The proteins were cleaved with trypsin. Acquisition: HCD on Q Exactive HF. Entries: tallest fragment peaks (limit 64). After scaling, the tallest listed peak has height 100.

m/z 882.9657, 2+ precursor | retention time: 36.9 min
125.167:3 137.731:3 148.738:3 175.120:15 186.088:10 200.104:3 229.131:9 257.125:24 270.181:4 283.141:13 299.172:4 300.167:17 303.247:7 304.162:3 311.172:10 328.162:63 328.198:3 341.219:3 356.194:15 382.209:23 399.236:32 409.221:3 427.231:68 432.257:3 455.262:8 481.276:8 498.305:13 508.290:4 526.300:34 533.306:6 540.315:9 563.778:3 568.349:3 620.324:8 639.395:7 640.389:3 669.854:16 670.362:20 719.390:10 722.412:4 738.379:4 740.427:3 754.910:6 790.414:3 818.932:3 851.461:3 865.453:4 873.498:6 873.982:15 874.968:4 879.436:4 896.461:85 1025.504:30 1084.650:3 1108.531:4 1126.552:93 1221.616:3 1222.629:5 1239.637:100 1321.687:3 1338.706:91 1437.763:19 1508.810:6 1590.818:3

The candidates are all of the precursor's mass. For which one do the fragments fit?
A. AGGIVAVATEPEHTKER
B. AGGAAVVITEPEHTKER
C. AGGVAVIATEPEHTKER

Answer: B (AGGAAVVITEPEHTKER). Matched fragment ions of the b and y series: 17 for A, 25 for B and 18 for C.

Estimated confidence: 99%
Ion assignments:
- 175.120: y1 +R
- 304.162: y2 +E
- 432.257: y3 +K
- 533.306: y4 +T
- 670.362: y5 +H
- 896.461: y7 +PE
- 1025.504: y8 +E
- 1126.552: y9 +T
- 563.778: y9(2+)
- 1239.637: y10 +I
- 620.324: y10(2+)
- 1338.706: y11 +V
- 669.854: y11(2+)
- 1437.763: y12 +V
- 719.390: y12(2+)
- 1508.810: y13 +A
- 754.910: y13(2+)
- 818.932: y15(2+) +GA
- 186.088: b3 +AGG
- 257.125: b4 +A
- 328.162: b5 +A
- 427.231: b6 +V
- 526.300: b7 +V
- 740.427: b9 +IT
- 1590.818: b16
- 879.436: y7-17
- 1108.531: y9-18
- 1221.616: y10-18
- 1321.687: y11-17
- 409.221: b6-18
- 508.290: b7-18
- 851.461: b10-18
- 229.131: a4
- 300.167: a5
- 399.236: a6
- 498.305: a7
- 200.104: internal GAA
- 270.181: internal AVV
- 299.172: internal GAAV
- 341.219: internal AAVV